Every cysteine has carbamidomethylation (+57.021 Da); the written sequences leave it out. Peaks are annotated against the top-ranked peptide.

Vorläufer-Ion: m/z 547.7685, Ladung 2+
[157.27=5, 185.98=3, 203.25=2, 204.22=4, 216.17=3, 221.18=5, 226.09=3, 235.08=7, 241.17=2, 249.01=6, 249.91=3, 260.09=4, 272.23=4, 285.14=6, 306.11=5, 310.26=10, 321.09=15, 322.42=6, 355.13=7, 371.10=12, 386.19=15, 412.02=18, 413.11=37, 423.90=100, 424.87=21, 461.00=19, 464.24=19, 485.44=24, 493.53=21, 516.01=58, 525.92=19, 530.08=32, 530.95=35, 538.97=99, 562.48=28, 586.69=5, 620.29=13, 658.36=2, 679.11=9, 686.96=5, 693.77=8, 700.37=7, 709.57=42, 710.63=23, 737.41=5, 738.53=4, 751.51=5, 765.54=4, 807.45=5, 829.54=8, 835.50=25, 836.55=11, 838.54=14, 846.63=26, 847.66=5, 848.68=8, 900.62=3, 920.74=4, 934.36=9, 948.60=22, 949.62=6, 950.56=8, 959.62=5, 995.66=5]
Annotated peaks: 562.48 y5; 709.57 y6; 846.63 y7; 423.90 y7++; 386.19 b3; 620.29 b5; 835.50 b7; 948.60 b8; 829.54 y7-NH3; 221.18 a2; 807.45 a7; 538.97 prec-H2O++; 710.63 y6 isotope; 836.55 b7 isotope; 847.66 y7 isotope; 949.62 b8 isotope
Best hit: M(ox)THFSTNLK [0.95]
Precursor mass error: -0.2 ppm
Share of listed intensity explained: 45%
Bonds covered: 6 of 8
Residues whose order the peaks leave open: M1-T2, T6-N7

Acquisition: Organism(s): Populus tremula x Populus alba. Sample details: strain: INRA 717-1B4; material: leaf; extract: chitin bead affinity pull-down, SDS-PAGE gel slice in-gel tryptic digest. Protease: trypsin. Recorded on LTQ Orbitrap Velos. Expect fragment mass errors of up to 0.5 m/z.